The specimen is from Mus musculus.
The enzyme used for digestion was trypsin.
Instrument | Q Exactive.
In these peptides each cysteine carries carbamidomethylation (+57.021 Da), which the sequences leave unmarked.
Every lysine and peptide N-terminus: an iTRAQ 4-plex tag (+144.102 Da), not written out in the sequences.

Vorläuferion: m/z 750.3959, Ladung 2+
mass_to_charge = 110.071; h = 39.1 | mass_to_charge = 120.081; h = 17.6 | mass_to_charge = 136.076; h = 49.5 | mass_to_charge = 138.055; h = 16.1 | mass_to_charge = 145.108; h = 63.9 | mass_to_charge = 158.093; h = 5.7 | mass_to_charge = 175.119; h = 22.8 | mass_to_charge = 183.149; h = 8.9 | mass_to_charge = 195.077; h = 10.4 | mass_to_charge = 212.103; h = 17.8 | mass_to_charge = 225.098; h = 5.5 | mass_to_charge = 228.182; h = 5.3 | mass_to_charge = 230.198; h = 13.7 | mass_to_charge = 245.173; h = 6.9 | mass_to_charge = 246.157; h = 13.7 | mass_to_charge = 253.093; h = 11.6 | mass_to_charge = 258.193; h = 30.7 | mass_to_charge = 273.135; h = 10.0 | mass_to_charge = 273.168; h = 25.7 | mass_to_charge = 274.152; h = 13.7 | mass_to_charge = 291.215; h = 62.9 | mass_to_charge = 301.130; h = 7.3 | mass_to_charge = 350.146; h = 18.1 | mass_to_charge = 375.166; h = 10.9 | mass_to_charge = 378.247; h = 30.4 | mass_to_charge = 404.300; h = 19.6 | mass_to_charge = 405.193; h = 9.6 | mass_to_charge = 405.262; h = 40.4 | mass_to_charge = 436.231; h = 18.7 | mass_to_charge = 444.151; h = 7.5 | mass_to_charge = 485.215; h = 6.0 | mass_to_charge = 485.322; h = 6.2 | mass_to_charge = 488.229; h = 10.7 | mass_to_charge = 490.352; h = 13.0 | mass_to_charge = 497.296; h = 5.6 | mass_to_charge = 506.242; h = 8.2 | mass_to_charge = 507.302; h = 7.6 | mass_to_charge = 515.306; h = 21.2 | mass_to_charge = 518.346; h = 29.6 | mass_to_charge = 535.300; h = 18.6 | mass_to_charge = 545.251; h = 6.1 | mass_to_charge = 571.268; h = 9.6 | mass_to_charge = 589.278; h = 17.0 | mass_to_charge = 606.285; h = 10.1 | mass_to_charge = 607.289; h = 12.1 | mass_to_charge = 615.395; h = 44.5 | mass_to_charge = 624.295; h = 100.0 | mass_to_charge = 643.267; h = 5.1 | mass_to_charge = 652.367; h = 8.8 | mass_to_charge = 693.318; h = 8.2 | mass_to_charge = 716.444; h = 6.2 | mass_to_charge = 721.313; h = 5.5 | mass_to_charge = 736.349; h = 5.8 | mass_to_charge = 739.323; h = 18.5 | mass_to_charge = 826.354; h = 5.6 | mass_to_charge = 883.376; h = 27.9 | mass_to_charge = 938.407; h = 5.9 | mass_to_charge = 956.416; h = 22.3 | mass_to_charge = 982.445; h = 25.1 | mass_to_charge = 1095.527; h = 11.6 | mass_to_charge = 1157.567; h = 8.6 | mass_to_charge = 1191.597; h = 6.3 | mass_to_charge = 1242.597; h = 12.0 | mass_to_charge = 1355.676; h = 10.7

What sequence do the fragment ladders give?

At charge 2+, a precursor m/z of 750.3959 gives a neutral mass of 1498.777 Da.

Here is the y series, read from the C-terminus and starting from water plus a proton (19.018):
y1 175.119: +156.101 = R
y? 624.295: +449.176 = a gap of unknown composition
y? 739.323: +115.028 = maybe D
y? 826.354: +87.031 = S
y? 883.376: +57.022 = G
y? 982.445: +99.069 = V
y? 1095.527: +113.082 = L/I
y? 1242.597: +147.070 = F
What remains between the final y ion and the whole peptide (MH+)? 257.19 = L/I with the terminal +144.10

b series, read from the N-terminus, beginning at a proton (1.007):
b1 258.193: +257.186 = L/I with the terminal +144.10
b2 405.262: +147.069 = F
b3 518.346: +113.084 = L/I

Reading, N- to C-terminus: LFLVGS(115.028 Da)(449.176 Da)R (unresolved stretches are given as masses). L = Leu or Ile.

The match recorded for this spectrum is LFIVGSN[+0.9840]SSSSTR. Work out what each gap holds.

115.028 = N[+0.9840] (calculated 115.027)
449.176 = SSSST (calculated 449.176)
Total: 1498.775 Da calculated, 1498.777 Da from the precursor.

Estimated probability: 99%
Annotation: Imm-F at 120.081; whole tag at 145.108; y1-NH3 at 158.093; y1 at 175.119; a1 at 230.198; b1 at 258.193; b2 at 405.262; a3 at 490.352; b3 at 518.346; y6-H2O at 606.285; y6 at 624.295; y7-H2O at 721.313; y7 at 739.323; y8 at 826.354; y9 at 883.376; y10 at 982.445; y11 at 1095.527; y12 at 1242.597